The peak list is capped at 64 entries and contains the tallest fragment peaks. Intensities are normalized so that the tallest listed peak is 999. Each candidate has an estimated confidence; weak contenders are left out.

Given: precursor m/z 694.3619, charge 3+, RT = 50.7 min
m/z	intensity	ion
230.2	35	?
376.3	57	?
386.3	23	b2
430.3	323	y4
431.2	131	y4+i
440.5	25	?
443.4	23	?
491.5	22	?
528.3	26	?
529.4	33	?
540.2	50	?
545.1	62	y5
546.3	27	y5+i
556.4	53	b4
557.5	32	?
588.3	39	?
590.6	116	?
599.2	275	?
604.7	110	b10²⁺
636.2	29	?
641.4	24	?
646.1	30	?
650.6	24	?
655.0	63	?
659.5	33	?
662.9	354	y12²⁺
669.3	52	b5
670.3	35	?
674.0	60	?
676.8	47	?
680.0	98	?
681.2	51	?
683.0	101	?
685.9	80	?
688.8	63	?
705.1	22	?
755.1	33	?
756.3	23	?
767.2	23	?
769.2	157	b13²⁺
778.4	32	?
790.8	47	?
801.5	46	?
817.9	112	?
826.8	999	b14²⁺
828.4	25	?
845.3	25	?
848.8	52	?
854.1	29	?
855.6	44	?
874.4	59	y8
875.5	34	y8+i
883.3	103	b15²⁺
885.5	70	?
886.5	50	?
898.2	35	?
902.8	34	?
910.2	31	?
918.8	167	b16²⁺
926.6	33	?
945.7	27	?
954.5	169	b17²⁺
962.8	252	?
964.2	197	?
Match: [TMT6plex]-GVGIISEGNETVEDIAAR plus a sodium ion in place of a proton (+21.982 Da), site not determined
Estimated confidence: strong, 90%
Measured neutral mass: 2080.064 Da

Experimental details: Derived from Homo sapiens. Conditions of this sample: material: cells (streptavidin-enriched proximity-labeled proteins); genotype: doxycycline-inducible AT1R-APEX overexpression; extract: biotin-streptavidin enrichment; method: TMT multiplexed labeling, Orbitrap. Protease for the digest: trypsin. Fragmentation technique: CID. Fragments were measured at unit resolution, so match them within 0.5 m/z.